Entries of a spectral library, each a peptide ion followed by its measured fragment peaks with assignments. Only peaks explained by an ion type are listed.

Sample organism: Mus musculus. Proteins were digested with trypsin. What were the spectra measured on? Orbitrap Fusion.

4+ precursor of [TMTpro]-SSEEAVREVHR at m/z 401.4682
110.072	59	immonium H
112.087	13	immonium R-NH3
158.093	27	y1-NH3
175.119	100	y1
295.152	10	y2-NH3
305.215	46	tag ion
312.179	22	y2
364.253	19	a1
392.248	73	b1
411.248	12	y3
433.753	36	y7^2
451.286	16	a2
456.258	15	internal EAVR
461.270	38	b2-H2O
479.281	26	b2
489.268	10	y8-H2O^2
498.275	27	y8^2
522.280	11	y4-H2O
540.291	22	y4
580.327	13	a3
608.323	19	b3
679.366	17	y5-NH3
778.438	9	y6-NH3
Confidence: firm

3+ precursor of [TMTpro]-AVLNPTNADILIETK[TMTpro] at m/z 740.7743
199.181	7	internal IL-CO
227.176	5	internal IL
295.141	13	internal NPT-H2O
301.115	7	internal NAD
305.216	5	tag ion
313.152	10	internal NPT
376.253	20	b1
451.322	26	y1
475.322	33	b2
499.217	18	internal PTNAD
552.370	24	y2
588.406	36	b3
674.454	8	a4
681.412	28	y3
702.449	100	b4
794.497	19	y4
907.584	10	y5
1200.663	10	b9
Confidence: firm